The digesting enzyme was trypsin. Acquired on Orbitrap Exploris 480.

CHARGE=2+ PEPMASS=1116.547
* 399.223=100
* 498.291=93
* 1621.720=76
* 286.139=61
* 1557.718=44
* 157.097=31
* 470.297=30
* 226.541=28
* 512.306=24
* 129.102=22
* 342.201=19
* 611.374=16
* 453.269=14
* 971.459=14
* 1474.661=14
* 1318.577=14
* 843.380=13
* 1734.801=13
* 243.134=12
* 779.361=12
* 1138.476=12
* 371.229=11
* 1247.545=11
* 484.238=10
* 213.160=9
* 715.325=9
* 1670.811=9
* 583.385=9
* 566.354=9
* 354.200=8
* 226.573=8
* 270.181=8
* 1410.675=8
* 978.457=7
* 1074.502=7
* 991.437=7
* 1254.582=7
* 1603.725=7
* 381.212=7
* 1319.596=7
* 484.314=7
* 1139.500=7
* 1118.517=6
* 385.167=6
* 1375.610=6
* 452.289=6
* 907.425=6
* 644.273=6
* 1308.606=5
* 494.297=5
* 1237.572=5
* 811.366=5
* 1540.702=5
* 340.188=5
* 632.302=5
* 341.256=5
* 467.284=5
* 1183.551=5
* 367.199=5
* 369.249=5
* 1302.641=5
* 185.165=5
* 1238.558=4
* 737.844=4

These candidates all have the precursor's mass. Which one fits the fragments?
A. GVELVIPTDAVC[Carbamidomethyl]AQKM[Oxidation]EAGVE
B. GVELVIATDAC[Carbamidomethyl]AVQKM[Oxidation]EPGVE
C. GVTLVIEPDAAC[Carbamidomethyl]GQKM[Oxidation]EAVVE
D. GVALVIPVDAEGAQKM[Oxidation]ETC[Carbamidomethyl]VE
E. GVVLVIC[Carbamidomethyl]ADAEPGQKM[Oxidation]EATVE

(A)
Count of matched b and y ions: 12 for A, 9 for B, 6 for C, 1 for D and 2 for E.

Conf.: firm, 99%
Explained peaks:
  129.102 a_2
  157.097 b_2
  185.165 LV-CO internal
  213.160 LV internal
  243.134 EL internal
  286.139 b_3
  342.201 VEL internal
  371.229 a_4
  381.212 b_4-H2O
  399.223 b_4
  470.297 a_5
  484.238 PTDAV internal
  498.291 b_5
  583.385 a_6
  611.374 b_6
  644.273 PTDAVC[Carbamidomethyl] internal
  779.361 y_7
  811.366 y_15++
  907.425 y_8
  978.457 y_9
  1138.476 y_10
  1557.718 y_15-CH4SO
  1621.720 y_15
  1670.811 y_16-CH4SO
  1734.801 y_16